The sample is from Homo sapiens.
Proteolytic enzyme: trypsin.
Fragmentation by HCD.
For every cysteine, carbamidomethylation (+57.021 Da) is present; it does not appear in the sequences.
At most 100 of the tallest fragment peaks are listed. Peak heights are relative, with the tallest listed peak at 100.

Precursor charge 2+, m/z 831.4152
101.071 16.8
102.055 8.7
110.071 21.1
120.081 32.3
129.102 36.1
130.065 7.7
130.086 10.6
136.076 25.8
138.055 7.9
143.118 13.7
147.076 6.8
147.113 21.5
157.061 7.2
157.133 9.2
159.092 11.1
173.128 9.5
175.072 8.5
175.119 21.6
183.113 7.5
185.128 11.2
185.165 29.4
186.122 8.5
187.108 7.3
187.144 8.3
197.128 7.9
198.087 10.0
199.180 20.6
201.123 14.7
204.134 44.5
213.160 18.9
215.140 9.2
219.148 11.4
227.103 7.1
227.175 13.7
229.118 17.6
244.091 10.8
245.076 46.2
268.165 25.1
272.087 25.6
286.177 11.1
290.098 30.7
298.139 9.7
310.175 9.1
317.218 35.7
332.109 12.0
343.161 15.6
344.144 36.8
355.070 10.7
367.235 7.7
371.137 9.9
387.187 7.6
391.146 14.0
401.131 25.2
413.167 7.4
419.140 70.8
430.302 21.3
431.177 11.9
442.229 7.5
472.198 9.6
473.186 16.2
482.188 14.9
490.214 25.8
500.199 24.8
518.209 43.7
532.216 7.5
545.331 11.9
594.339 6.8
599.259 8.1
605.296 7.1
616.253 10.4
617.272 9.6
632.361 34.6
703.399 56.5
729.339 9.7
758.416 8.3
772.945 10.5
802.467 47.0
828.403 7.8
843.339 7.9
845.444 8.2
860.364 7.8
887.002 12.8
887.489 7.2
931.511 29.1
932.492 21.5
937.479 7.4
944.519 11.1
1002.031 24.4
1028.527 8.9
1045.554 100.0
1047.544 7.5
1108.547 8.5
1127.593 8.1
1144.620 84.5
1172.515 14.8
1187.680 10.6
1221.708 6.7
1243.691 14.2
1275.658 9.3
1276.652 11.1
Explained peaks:
| m/z | ion |
|---|---|
| 147.113 | y1 +K |
| 204.134 | y2 +G |
| 317.218 | y3 +L |
| 430.302 | y4 +I |
| 545.331 | y5 +D |
| 632.361 | y6 +S |
| 703.399 | y7 +A |
| 802.467 | y8 +V |
| 931.511 | y9 +E |
| 1045.554 | y10 +N |
| 1144.620 | y11 +V |
| 1243.691 | y12 +V |
| 175.072 | b2 +SS |
| 290.098 | b3 +D |
| 419.140 | b4 +E |
| 518.209 | b5 +V |
| 617.272 | b6 +V |
| 860.364 | b8 +NE |
| 129.102 | y1-H2O |
| 130.086 | y1-NH3 |
| 186.122 | y2-H2O |
| 187.108 | y2-NH3 |
| 1028.527 | y10-NH3 |
| 1127.593 | y11-NH3 |
| 157.061 | b2-H2O |
| 272.087 | b3-H2O |
| 401.131 | b4-H2O |
| 500.199 | b5-H2O |
| 843.339 | b8-NH3 |
| 147.076 | a2 |
| 391.146 | a4 |
| 490.214 | a5 |
| 199.180 | internal IL-CO |
| 201.123 | internal EV-CO |
| 227.175 | internal IL |
| 229.118 | internal EV |
| 244.091 | internal NE |
| 245.076 | internal DE |
| 332.109 | internal SDE |
| 343.161 | internal VNE |
| 344.144 | internal DEV |
| 387.187 | internal EVAS |
| 431.177 | internal SDEV |
| 442.229 | internal EVVN |
| 102.055 | imm E |
Possible peptides:
- SSDEVVNEVASDILGK 0.99
Modifications: none | Formula: C69H116N18O29 | Calculated mass: 1660.8156 Da | Precursor error: +0.2 ppm | Intensity explained: 63% | From protein: Dynein axonemal heavy chain 7 (DNAH7, Q8WXX0) | Location: 3744-3759 | Taxon: Homo sapiens | Precursor neutral mass: 1660.816 Da